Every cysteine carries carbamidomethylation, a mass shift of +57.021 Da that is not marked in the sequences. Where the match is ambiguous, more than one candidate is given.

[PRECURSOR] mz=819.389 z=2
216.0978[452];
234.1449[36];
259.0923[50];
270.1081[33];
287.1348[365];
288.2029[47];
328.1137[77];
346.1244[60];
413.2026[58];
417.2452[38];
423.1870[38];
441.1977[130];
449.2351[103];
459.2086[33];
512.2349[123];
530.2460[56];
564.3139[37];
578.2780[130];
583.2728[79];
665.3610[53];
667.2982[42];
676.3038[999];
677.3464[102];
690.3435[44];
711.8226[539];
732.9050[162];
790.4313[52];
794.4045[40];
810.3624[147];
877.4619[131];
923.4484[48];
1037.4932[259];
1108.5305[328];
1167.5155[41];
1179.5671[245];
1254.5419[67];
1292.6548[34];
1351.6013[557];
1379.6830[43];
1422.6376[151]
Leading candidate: EESLAACSLVESQSK
Estimated confidence: 99%
Modified residues: only the fixed ones; Calculated monoisotopic mass: 1636.7614 Da; Measured neutral mass: 1636.763 Da
Peak labels: 234.14 -> y2, 449.24 -> y4, 578.28 -> y5, 677.35 -> y6, 790.43 -> y7, 877.46 -> y8, 1037.49 -> y9, 1108.53 -> y10, 1179.57 -> y11, 1292.65 -> y12, 1379.68 -> y13, 690.34 -> y13++, 259.09 -> b2, 346.12 -> b3, 459.21 -> b4, 530.25 -> b5, 328.11 -> b3-H2O, 441.20 -> b4-H2O, 512.23 -> b5-H2O, 583.27 -> b6-H2O

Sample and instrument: Recorded for this sample: run type: standard. MS/MS fragmentation: HCD. The sample consists of synthetic peptides.